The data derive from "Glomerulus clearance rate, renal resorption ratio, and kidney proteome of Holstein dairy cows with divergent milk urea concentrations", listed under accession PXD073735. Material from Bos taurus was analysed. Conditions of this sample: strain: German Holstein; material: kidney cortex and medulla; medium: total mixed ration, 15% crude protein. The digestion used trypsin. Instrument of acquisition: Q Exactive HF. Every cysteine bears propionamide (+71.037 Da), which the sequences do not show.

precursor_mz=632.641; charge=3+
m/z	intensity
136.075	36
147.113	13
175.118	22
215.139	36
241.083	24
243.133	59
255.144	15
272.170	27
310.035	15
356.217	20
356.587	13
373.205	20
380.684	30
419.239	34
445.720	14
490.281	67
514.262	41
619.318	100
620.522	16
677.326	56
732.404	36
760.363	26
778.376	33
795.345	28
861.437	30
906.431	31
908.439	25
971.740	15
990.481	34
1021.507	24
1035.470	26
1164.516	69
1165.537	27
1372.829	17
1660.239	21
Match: RLDEYTQEEIEAFPR
Confidence: 99%
Also possible: none close
Calculated mass: 1894.9061 Da; Backbone bonds with an ion: 11 of 14; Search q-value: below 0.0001; From protein: Large ribosomal subunit protein uL13m (MRPL13, Q3SYS1); Stretches of unproven order: R1-E4
Fragment ions: 136.075 = Y immonium, 175.118 = y1, 215.139 = internal EI-CO, 243.133 = internal EI, 255.144 = y2-NH3, 272.170 = y2, 380.684 = b6-H2O++, 419.239 = y3, 490.281 = y4, 514.262 = b4, 619.318 = y5, 677.326 = b5, 732.404 = y6, 760.363 = b6-H2O, 778.376 = b6, 861.437 = y7, 906.431 = b7, 990.481 = y8, 1035.470 = b8, 1164.516 = b9